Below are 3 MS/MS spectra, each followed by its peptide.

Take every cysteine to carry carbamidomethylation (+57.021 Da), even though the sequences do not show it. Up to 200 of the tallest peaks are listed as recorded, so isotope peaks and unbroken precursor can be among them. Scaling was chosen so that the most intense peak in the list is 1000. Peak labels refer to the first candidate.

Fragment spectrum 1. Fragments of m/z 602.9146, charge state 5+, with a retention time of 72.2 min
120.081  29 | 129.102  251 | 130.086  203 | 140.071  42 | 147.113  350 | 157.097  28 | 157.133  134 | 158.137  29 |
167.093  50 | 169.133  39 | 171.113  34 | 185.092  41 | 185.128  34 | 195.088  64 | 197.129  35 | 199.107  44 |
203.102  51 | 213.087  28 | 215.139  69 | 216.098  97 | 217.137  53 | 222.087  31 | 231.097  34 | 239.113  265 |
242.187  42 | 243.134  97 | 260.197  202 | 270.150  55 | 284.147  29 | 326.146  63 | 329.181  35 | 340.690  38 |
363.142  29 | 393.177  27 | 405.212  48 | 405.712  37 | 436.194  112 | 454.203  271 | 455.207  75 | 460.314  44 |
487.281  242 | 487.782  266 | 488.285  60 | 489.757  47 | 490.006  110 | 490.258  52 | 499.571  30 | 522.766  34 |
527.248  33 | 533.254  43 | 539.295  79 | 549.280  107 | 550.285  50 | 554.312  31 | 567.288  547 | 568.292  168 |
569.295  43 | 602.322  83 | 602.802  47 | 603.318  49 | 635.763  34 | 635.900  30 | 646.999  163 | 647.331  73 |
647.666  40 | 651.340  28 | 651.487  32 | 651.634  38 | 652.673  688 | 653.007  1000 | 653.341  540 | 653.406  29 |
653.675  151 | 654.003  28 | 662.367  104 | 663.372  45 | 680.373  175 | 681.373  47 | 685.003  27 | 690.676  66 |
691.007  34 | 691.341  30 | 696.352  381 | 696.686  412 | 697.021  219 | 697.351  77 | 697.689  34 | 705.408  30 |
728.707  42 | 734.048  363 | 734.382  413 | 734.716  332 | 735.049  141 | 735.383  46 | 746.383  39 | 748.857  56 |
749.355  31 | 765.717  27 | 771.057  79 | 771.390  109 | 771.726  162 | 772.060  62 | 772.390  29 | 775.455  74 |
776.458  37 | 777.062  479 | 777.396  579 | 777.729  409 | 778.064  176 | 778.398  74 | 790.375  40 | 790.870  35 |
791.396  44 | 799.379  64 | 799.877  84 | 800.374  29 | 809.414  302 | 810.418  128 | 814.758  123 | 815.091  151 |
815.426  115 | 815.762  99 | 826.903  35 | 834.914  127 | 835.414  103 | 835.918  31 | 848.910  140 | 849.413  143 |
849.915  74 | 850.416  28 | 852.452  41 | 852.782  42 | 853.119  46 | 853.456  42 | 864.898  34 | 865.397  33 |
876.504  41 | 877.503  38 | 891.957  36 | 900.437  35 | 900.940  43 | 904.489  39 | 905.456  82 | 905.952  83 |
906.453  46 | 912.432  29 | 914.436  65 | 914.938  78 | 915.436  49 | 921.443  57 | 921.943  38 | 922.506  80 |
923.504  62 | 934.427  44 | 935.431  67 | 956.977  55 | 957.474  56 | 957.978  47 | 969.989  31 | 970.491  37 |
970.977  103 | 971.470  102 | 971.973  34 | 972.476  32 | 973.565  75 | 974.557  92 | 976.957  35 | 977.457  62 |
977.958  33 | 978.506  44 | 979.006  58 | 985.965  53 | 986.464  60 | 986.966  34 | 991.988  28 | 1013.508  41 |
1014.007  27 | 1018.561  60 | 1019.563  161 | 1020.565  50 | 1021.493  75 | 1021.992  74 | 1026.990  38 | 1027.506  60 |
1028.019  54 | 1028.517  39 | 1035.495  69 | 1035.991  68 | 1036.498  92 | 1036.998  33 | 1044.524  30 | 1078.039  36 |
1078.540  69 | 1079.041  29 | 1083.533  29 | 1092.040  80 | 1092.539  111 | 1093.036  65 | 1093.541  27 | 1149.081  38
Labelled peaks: {"147.113": "y1", "260.197": "y2", "460.314": "y4", "554.312": "y9^2", "978.506": "y17^2", "652.673": "y17^3", "696.352": "y18^3", "734.048": "y19^3", "777.062": "y20^3", "814.758": "y21^3", "852.452": "y22^3", "239.113": "b2", "326.146": "b3", "454.203": "b4", "567.288": "b5", "284.147": "b5^2", "680.373": "b6", "340.690": "b6^2", "809.414": "b7", "405.212": "b7^2", "922.506": "b8", "129.102": "y1-H2O", "130.086": "y1-NH3", "242.187": "y2-H2O", "969.989": "y17-NH3^2", "436.194": "b4-H2O", "549.280": "b5-H2O", "662.367": "b6-H2O", "904.489": "b8-H2O", "539.295": "a5", "203.102": "int(ET-CO)", "213.087": "int(ET-H2O)", "215.139": "int(LE-CO)", "216.098": "int(SQ)", "231.097": "int(ET)", "243.134": "int(LE)", "329.181": "int(SQL)", "120.081": "F immonium", "405.712": "b7^2 13C", "455.207": "b4 13C", "550.285": "b5-H2O 13C", "568.292": "b5 13C", "569.295": "b5 13C2", "653.007": "y17^3 13C", "653.341": "y17^3 13C2", "653.675": "y17^3 13C3", "663.372": "b6-H2O 13C", "681.373": "b6 13C", "696.686": "y18^3 13C", "697.021": "y18^3 13C2", "697.351": "y18^3 13C3", "734.382": "y19^3 13C", "734.716": "y19^3 13C2", "735.049": "y19^3 13C3", "777.396": "y20^3 13C", "777.729": "y20^3 13C2", "778.064": "y20^3 13C3", "810.418": "b7 13C", "815.091": "y21^3 13C", "815.426": "y21^3 13C2", "815.762": "y21^3 13C3", "852.782": "y22^3 13C", "853.119": "y22^3 13C2", "853.456": "y22^3 13C3", "923.504": "b8 13C", "970.491": "y17-NH3^2 13C", "979.006": "y17^2 13C"}
Top candidate: THSQLLELMPERSGNAHTRNFETVLK via the M+2 peak (confidence 90%)
Mods: none | Elemental formula: C129H210N40O41S | Matched intensity: 60% | Backbone bonds with an ion: 12 of 25 | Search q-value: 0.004

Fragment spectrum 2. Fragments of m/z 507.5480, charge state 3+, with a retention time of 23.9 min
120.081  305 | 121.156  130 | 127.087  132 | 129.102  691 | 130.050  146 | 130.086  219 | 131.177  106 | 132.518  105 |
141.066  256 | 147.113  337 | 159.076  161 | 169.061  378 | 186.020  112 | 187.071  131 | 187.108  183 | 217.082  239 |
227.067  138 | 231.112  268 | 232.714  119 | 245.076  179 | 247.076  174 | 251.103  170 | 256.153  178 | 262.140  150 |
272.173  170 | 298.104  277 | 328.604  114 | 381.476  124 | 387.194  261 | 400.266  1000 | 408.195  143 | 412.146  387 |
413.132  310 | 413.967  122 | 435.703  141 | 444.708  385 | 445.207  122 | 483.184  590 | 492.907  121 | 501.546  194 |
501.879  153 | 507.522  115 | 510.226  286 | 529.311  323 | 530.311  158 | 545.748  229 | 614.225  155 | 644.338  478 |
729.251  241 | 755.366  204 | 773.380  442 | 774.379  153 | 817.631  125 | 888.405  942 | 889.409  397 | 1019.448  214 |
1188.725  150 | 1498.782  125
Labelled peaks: {"147.113": "y1", "400.266": "y3", "529.311": "y4", "644.338": "y5", "773.380": "y6", "387.194": "y6^2", "888.405": "y7", "444.708": "y7^2", "1019.448": "y8", "510.226": "y8^2", "545.748": "y9^2", "129.102": "y1-H2O", "130.086": "y1-NH3", "256.153": "y4-H2O^2", "755.366": "y6-H2O", "435.703": "y7-H2O^2", "169.061": "b2-NH3", "298.104": "b3-NH3", "412.146": "b4-H2O", "413.132": "b4-NH3", "483.184": "b5-H2O", "614.225": "b6-H2O", "729.251": "b7-H2O", "501.546": "prec-NH3^3", "159.076": "int(GE-CO)", "187.071": "int(GE)", "217.082": "int(ED-CO)", "227.067": "int(ED-H2O)", "245.076": "int(ED)", "247.076": "int(MD)", "445.207": "y7^2 13C", "501.879": "prec-NH3^3 13C", "530.311": "y4 13C", "774.379": "y6 13C", "889.409": "y7 13C"}
Top candidate: QGEDAMDEDEPRK via the M+1 peak (confidence 99%)
Mods: none | Elemental formula: C59H94N18O27S | Matched intensity: 76% | Backbone bonds with an ion: 8 of 12 | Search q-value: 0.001

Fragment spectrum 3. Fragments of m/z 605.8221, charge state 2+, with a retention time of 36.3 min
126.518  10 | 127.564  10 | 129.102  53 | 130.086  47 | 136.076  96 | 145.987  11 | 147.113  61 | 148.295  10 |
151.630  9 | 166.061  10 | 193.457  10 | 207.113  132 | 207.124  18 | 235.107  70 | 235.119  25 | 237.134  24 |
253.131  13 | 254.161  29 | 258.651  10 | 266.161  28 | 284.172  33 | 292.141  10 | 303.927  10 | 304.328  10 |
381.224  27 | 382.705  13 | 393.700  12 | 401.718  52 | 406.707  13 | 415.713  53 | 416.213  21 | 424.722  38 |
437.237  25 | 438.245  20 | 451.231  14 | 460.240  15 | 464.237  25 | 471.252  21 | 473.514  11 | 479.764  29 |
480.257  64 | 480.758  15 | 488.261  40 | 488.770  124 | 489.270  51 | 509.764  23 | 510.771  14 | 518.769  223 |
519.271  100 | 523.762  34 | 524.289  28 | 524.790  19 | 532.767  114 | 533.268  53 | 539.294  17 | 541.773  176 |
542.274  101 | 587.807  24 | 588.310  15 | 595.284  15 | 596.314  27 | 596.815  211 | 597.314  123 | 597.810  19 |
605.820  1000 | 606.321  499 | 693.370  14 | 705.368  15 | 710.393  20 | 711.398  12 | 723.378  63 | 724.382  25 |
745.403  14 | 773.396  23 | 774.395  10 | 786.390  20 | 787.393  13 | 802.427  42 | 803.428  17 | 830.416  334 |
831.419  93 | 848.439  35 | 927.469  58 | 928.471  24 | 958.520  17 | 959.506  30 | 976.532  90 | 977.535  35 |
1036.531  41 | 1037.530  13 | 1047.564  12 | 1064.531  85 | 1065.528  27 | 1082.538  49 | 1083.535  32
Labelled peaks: {"147.113": "y1", "284.172": "y2", "381.224": "y3", "539.294": "y5", "723.378": "y7", "976.532": "y9", "488.770": "y9^2", "1047.564": "y10", "524.289": "y10^2", "235.107": "b2", "488.261": "b4", "773.396": "b7", "830.416": "b8", "415.713": "b8^2", "927.469": "b9", "464.237": "b9^2", "1064.531": "b10", "532.767": "b10^2", "129.102": "y1-H2O", "130.086": "y1-NH3", "266.161": "y2-H2O", "705.368": "y7-H2O", "958.520": "y9-H2O", "959.506": "y9-NH3", "479.764": "y9-H2O^2", "480.257": "y9-NH3^2", "406.707": "b8-H2O^2", "523.762": "b10-H2O^2", "207.113": "a2", "745.403": "a7", "1036.531": "a10", "596.815": "prec-H2O^2", "605.820": "prec^2", "207.124": "int(PH-CO)", "235.119": "int(PH)", "254.161": "int(PR)", "292.141": "int(GPH)", "438.245": "int(PRPS)", "596.314": "int(PRPSTG)", "136.076": "Y immonium", "416.213": "b8^2 13C", "480.758": "y9-NH3^2 13C", "489.270": "y9^2 13C", "524.790": "y10^2 13C", "533.268": "b10^2 13C", "597.314": "prec-H2O^2 13C", "606.321": "prec^2 13C", "724.382": "y7 13C", "774.395": "b7 13C", "831.419": "b8 13C", "928.471": "b9 13C", "977.535": "y9 13C", "1037.530": "a10 13C", "1065.528": "b10 13C"}
Top candidate: YAPRPSTGPHK (confidence 99%)
Mods: none | Elemental formula: C54H83N17O15 | Matched intensity: 76% | Backbone bonds with an ion: 8 of 10 | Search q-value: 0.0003 | Peptide ends: one end was not made by the enzyme

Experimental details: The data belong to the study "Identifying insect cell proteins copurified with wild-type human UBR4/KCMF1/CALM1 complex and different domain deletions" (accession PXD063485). Organism(s): Trichoplusia ni. Recorded for this sample: strain: High Five cells; material: purified recombinant human UBR4/KCMF1/CALM1 complex with copurified insect proteins; extract: HisTrap affinity and size-exclusion purification. The proteins had been digested by trypsin. Fragment spectra were generated by HCD and measured on Orbitrap Exploris 480.